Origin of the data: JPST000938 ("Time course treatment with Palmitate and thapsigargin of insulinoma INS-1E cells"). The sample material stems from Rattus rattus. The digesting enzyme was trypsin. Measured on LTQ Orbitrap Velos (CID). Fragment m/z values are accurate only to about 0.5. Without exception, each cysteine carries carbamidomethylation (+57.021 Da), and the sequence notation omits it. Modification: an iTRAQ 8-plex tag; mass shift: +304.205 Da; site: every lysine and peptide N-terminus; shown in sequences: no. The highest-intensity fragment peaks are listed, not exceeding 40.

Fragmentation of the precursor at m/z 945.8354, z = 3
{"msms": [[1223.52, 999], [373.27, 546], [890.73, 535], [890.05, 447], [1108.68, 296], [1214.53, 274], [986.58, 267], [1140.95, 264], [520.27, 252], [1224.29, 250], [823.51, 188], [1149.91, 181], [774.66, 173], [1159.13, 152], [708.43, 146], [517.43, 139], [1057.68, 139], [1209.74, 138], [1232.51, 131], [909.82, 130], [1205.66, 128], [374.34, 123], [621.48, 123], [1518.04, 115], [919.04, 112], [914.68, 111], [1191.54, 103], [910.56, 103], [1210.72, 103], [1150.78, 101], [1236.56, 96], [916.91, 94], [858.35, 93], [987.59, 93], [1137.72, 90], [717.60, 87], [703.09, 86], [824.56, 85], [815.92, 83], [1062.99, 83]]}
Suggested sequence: LVSIGYPQELLNFAYDSTFPTR
ID confidence: high, 99%
Modifications: only the fixed ones; Elemental formula: C125[13C]7H199N30[15N]O38; Calculated monoisotopic mass: 2834.4798 Da; Explained intensity: 59%; Bond coverage: 13 of 21; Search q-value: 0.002; Protein: Cytosolic purine 5'-nucleotidase (Nt5c2, D3ZMY7); Order not fixed by the main ion series: S3-I4, Y6-L10, N12-F13, P20-R22
Marked peaks: 373.27 y3+ | 374.34 y3+ M+1 | 517.43 b2+ | 520.27 y4+ | 621.48 y5+ | 703.09 b10++ | 708.43 y6+ | 717.60 b4+ | 774.66 b5+ | 823.51 y7+ | 824.56 y7+ M+1 | 890.05 b13++ | 916.91 b14-H2O++ | 986.58 y8+ | 987.59 y8+ M+1 | 1057.68 y9+ | 1149.91 b18-H2O++ | 1209.74 y21++ | 1223.52 b19-H2O++ | 1232.51 b19++ | 1518.04 b11+